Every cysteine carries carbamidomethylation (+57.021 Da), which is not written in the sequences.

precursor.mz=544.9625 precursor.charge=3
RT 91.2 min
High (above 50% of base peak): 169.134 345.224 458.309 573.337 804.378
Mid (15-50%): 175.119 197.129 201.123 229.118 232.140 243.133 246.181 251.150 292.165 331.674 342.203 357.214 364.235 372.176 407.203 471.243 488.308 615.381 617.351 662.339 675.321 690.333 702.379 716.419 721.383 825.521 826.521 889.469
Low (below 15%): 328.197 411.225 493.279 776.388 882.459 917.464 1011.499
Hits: {"SRYPWNIVEIEVK": "99%"}
Modifications: none
Theoretical neutral mass: 1631.8671 Da
Precursor error: -0.9 ppm
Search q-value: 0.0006
Source protein: Complement factor H (LOC106595673, A0ABM3CBC1)
Location: 793-805
Stretches of unproven order: S1-Y3, P4-W5, I10-E11, V12-K13
Peak labels: 246.181 [y2], 488.308 [y4], 617.351 [y5], 716.419 [y6], 407.203 [b3], 690.333 [b5], 804.378 [b6], 917.464 [b7], 357.214 [y3-18], 662.339 [a5], 776.388 [a6], 889.469 [a7], 342.203 [int. IVE], 372.176 [int. EIE], 471.243 [int. VEIE]

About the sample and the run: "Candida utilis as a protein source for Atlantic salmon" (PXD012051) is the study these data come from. organism=Salmo salar. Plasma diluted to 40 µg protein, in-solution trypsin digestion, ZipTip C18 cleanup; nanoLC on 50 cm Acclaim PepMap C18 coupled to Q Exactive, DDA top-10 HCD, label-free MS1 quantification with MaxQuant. Recorded for this sample: material: blood plasma. Peptides were generated by digestion with trypsin. Note that the instrument was Q Exactive.